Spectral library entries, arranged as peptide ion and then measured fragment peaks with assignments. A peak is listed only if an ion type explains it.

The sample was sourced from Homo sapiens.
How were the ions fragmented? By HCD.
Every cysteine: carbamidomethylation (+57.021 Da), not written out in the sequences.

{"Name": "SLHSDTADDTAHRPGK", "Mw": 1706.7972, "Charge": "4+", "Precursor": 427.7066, "data": [[498.748,10000,"y9^2+"],[594.348,5147,"y5"],[441.231,4735,"y8^2+"],[383.719,4566,"y7^2+"],[534.266,4132,"y10^2+"],[623.279,3564,"b6-H2O"],[641.290,3507,"b6"],[297.677,3442,"y5^2+"],[110.072,3253,"imm H"],[301.188,3171,"y3"],[665.384,2668,"y6"],[173.128,2593,"a2"],[540.243,2556,"b5"],[489.742,2462,"y9-H2O^2+"],[457.289,2411,"y4"],[333.195,1960,"y6^2+"],[338.183,1320,"b3"],[441.176,789,"internal-HSDT"],[129.102,728,"y1-H2O"],[340.125,692,"internal-HSD"],[466.254,680,"internal-TAHR"],[145.098,678,"internal-TA-CO"],[432.226,652,"y8-H2O^2+"],[312.143,615,"b6-H2O^2+"],[320.173,608,"b3-H2O"],[231.061,603,"internal-DD"],[766.428,586,"y7"],[522.230,538,"b5-H2O"],[173.092,530,"internal-TA"],[147.112,515,"y1"],[251.149,505,"internal-LH"],[525.256,481,"y10-H2O^2+"],[204.134,432,"y2"],[217.084,398,"internal-DT"],[321.149,389,"b6^2+"],[685.817,377,"y13^2+"],[453.209,362,"internal-LHSD"],[203.067,345,"internal-SD"],[199.072,336,"internal-DT-H2O"],[294.165,325,"internal-HR"],[185.056,318,"internal-SD-H2O"],[225.098,301,"internal-HS"]]}
Probability correct: 99%

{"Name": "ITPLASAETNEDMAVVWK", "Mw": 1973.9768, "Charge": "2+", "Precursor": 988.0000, "data": [[432.261,10000,"y3"],[333.192,9253,"y2"],[880.931,7594,"y16^2+"],[282.181,6269,"internal-PLA"],[211.144,4894,"internal-PL"],[183.149,4518,"internal-PL-CO"],[1192.567,4204,"y10"],[1321.613,3609,"y11"],[1479.681,3493,"y13"],[531.329,2868,"y4"],[1091.519,2563,"y9"],[496.314,2422,"b5"],[569.293,2163,"internal-PLASAE"],[1392.645,2156,"y12"],[602.367,1996,"y5"],[383.229,1927,"internal-TPLA"],[1550.716,1728,"y14"],[478.303,1727,"b5-H2O"],[294.182,1712,"b3-H2O"],[733.406,1681,"y6"],[848.435,1629,"y7"],[147.113,1619,"y1"],[369.214,1556,"internal-PLAS"],[636.372,1504,"b7-H2O"],[565.335,1450,"b6-H2O"],[977.474,1436,"y8"],[312.192,1319,"b3"],[440.252,1294,"internal-PLASA"],[871.927,1232,"y16-H2O^2+"],[159.092,1204,"imm W"],[783.425,1190,"b8"],[654.382,1178,"b7"],[286.154,922,"internal-VW"],[583.346,905,"b6"],[130.087,887,"y1-NH3"],[425.276,885,"b4"],[979.490,784,"precursor-NH3^2+"],[397.280,765,"a4"],[215.139,751,"b2"],[187.144,718,"a2"],[468.319,708,"a5"],[765.407,664,"b8-H2O"],[316.163,654,"y2-NH3"],[1303.605,635,"y11-H2O"],[315.180,563,"y2-H2O"],[129.102,562,"y1-H2O"],[866.466,499,"b9-H2O"],[258.160,462,"internal-VW-CO"],[884.474,392,"b9"],[407.266,357,"b4-H2O"],[1543.722,294,"b15"],[1461.678,288,"y13-H2O"],[1760.858,274,"y16"]]}
Probability correct: 99%

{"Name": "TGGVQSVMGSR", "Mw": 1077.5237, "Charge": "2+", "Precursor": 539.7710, "data": [[636.315,10000,"y6"],[216.098,9668,"b3"],[764.372,9658,"y7"],[129.103,5664,"internal-GV-CO"],[287.172,4797,"a4"],[450.214,4551,"y4"],[159.113,4199,"internal-SV-CO"],[747.354,4199,"y7-NH3"],[159.077,3748,"b2"],[319.173,3616,"y3"],[746.366,3171,"y7-H2O"],[549.281,3030,"y5"],[175.119,2854,"y1"],[315.166,2119,"b4"],[262.152,1667,"y2"],[187.108,1375,"internal-SV"],[131.082,1025,"a2"],[433.187,993,"y4-NH3"],[198.088,983,"b3-H2O"],[373.686,925,"y7-H2O^2+"],[297.155,883,"b4-H2O"],[618.306,855,"y6-H2O"],[920.466,828,"y9"],[302.147,748,"y3-NH3"],[157.098,705,"internal-GV"],[977.489,699,"y10"],[158.093,688,"y1-NH3"],[228.134,641,"internal-VQ"],[863.444,632,"y8"],[214.119,392,"internal-GGV"],[425.215,279,"b5-H2O"],[129.112,268,"imm R"],[245.125,257,"y2-NH3"]]}
Probability correct: 99%

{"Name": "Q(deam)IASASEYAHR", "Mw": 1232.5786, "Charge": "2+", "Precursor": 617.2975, "data": [[215.139,10000,"a2"],[762.355,6167,"y6"],[991.461,6162,"y9"],[546.280,4565,"y4"],[920.423,4124,"y8"],[833.392,3291,"y7"],[175.119,3132,"y1"],[675.322,2502,"y5"],[243.135,1968,"b2"],[296.161,1747,"b3-H2O"],[383.213,1687,"y3"],[225.124,1490,"b2-H2O"],[312.179,1479,"y2"],[159.077,1137,"internal-AS"],[131.082,1084,"internal-AS-CO"],[141.066,970,"internal-AS-H2O"],[496.235,925,"y9^2+"],[381.681,840,"y6^2+"],[973.448,732,"y9-H2O"],[460.718,620,"y8^2+"],[417.200,479,"y7^2+"],[110.072,472,"imm H"],[744.348,454,"y6-H2O"],[314.172,446,"b3"],[902.414,424,"y8-H2O"],[451.711,385,"y8-H2O^2+"],[454.230,378,"b5-H2O"],[657.310,356,"y5-H2O"],[295.151,341,"y2-NH3"],[217.083,292,"internal-SE"],[487.233,277,"y9-H2O^2+"],[158.093,275,"y1-NH3"],[209.105,228,"internal-AH"],[199.072,217,"internal-SE-H2O"],[529.254,216,"y4-NH3"],[294.167,148,"y2-H2O"],[815.377,139,"y7-H2O"],[136.076,135,"imm Y"],[329.158,134,"y5-H2O^2+"],[608.292,132,"precursor-H2O^2+"],[541.258,115,"b6-H2O"],[401.206,110,"b4"]]}
Probability correct: 99%

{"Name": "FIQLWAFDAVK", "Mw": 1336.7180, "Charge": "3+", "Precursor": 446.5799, "data": [[159.091,10000,"imm W"],[120.081,9140,"imm F"],[389.218,4854,"b3"],[233.164,4091,"a2"],[334.139,3663,"internal-AFD"],[650.351,3359,"y6"],[579.314,2861,"y5"],[432.245,2281,"y4"],[147.113,2159,"y1"],[261.159,2113,"b2"],[242.149,1767,"internal-IQ"],[263.102,1597,"internal-FD"],[405.174,1579,"internal-AFDA"],[317.218,1533,"y3"],[246.181,1381,"y2"],[129.102,1191,"y1-H2O"],[130.086,1151,"y1-NH3"],[214.154,849,"internal-IQ-CO"],[191.117,845,"internal-AF-CO"],[502.300,647,"b4"],[187.071,582,"internal-DA"],[219.112,560,"internal-AF"],[300.170,451,"internal-LW"],[836.431,399,"y7"],[228.170,263,"y2-H2O"],[428.228,247,"internal-QLW"],[171.113,211,"internal-AV"],[235.107,209,"internal-FD-CO"],[272.175,194,"internal-LW-CO"],[499.268,172,"internal-QLWA"],[355.233,164,"internal-IQL"],[286.139,157,"internal-DAV"],[143.117,156,"internal-AV-CO"],[290.161,152,"y5^2+"],[688.375,129,"b5"],[410.207,127,"y7-NH3^2+"],[371.209,125,"b3-H2O"]]}
Probability correct: 99%